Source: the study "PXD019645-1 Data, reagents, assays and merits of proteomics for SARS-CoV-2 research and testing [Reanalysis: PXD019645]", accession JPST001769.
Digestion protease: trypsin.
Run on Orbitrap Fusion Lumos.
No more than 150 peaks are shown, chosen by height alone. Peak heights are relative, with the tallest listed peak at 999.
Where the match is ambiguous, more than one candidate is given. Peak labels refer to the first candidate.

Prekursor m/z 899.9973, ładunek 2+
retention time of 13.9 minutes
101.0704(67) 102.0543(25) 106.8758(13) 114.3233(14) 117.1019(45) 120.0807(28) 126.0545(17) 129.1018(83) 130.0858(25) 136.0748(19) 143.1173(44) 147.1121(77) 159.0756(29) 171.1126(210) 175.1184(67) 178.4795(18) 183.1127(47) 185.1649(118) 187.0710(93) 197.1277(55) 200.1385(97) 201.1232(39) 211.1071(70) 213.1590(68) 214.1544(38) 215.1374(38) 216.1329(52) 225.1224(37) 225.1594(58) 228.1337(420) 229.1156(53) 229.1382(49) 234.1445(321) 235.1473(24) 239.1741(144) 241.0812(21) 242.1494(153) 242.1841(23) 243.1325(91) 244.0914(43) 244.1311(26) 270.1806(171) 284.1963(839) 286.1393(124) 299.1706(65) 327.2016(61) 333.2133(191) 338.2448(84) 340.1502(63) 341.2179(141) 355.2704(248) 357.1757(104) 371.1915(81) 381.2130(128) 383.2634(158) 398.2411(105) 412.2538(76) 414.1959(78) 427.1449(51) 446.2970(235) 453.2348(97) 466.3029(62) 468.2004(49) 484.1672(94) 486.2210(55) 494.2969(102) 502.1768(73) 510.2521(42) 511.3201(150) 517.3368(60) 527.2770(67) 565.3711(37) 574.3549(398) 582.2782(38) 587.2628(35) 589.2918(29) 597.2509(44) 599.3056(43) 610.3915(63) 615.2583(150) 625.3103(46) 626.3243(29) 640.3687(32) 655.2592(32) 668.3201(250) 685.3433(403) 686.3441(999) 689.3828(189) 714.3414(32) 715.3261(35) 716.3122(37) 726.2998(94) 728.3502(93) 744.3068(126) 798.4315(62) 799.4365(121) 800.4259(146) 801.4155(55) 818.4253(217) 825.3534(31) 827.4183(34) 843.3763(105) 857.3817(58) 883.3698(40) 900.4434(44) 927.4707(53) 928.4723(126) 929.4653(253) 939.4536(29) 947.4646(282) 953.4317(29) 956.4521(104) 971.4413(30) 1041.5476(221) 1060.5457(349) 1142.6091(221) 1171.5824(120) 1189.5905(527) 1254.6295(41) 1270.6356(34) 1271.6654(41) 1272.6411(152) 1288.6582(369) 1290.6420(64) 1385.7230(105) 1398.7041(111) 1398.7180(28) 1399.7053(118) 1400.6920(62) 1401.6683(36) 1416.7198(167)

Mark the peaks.
147.1121: y1; 234.1445: y2; 333.2133: y3; 446.2970: y4; 517.3368: y5; 574.3549: y6; 689.3828: y7; 818.4253: y8; 947.4646: y9; 1060.5457: y10; 1189.5905: y11; 1288.6582: y12; 1416.7198: y13; 171.1126: b2; 284.1963: b3; 383.2634: b4; 511.3201: b5; 610.3915: b6; 129.1018: y1-H2O; 130.0858: y1-NH3; 216.1329: y2-H2O; 929.4653: y9-H2O; 1171.5824: y11-H2O; 1398.7041: y13-H2O; 1399.7053: y13-NH3; 494.2969: b5-NH3; 143.1173: a2; 355.2704: a4; 185.1649: internal LV-CO; 200.1385: internal VQ-CO; 201.1232: internal VE-CO; 211.1071: internal VE-H2O; 213.1590: internal LV; 215.1374: internal EL-CO; 225.1224: internal EL-H2O; 228.1337: internal VQ; 229.1156: internal VE; 242.1494: internal GAL; 243.1325: internal EL; 244.0914: internal DGA; 270.1806: internal GLV; 327.2016: internal VQV; 341.2179: internal LVQ; 357.1757: internal QVE; 398.2411: internal GLVQ; 101.0704: imm(Q); 102.0543: imm(E); 229.1382: internal VQ M+1; 235.1473: y2 M+1

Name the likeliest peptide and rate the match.
1. LGLVQVELEEDGALVSK, very high, 99%

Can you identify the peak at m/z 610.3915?
m/z 610.3915, ion b6, the first 6 residues (LGLVQV), charge 1+.

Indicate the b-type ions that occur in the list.
b2, b3, b4, b5 and b6.

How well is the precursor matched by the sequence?
Using the theoretical m/z of 899.9935, one obtains an error of +4.3 ppm.

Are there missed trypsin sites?
Missed cleavages: none.